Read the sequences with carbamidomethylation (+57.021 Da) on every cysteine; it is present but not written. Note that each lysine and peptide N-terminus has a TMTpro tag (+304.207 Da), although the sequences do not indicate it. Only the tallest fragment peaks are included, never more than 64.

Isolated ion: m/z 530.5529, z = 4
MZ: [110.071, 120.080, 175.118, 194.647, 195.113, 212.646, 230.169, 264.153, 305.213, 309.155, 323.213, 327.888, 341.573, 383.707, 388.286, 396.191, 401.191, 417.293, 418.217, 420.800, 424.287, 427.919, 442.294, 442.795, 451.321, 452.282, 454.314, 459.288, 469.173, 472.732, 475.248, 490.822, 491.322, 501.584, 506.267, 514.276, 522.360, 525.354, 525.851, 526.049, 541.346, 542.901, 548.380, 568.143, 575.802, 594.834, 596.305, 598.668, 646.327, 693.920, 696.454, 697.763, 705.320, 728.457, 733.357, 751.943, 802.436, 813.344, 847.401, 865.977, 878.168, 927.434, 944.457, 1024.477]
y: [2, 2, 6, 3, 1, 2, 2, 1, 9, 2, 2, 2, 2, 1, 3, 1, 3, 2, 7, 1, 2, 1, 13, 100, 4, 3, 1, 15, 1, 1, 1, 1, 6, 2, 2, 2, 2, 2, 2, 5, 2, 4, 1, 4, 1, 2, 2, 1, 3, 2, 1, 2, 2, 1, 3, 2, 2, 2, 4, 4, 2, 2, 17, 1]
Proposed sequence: FKPPPPNSDIGWR
How sure: 0.99
Formula: C87[13C]14H153N21[15N]4O24; Theoretical neutral mass: 2118.1871 Da; Error: -2.2 ppm; Share of listed intensity explained: 63%; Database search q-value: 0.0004; Species: Homo sapiens; Order not fixed by the main ion series: D9-I10, G11-W12
Peaks accounted for: 175.118 is y1 | 418.217 is y3 | 646.327 is y5 | 733.357 is y6 | 847.401 is y7 | 944.457 is y8 | 472.732 is y8(2+) | 452.282 is b1 | 442.795 is b2(2+) | 491.322 is b3(2+) | 693.920 is b7(2+) | 401.191 is y3-NH3 | 514.276 is y4-NH3 | 927.434 is y8-NH3 | 1024.477 is y9-NH3 | 424.287 is a1 | 526.049 is precursor-H2O(4+) | 195.113 is PP internal | 309.155 is PPN internal | 120.080 is imm(F) | 305.213 is intact tag

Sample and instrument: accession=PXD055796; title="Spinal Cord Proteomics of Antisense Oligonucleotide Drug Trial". This sample is of Homo sapiens origin. Recorded for this sample: run type: fraction series; material: spinal cord tissue; extract: high-pH reversed-phase peptide fraction; fraction: 28. The protein sample was treated with trypsin for digestion. Spectra from Orbitrap Astral, fragmentation method HCD.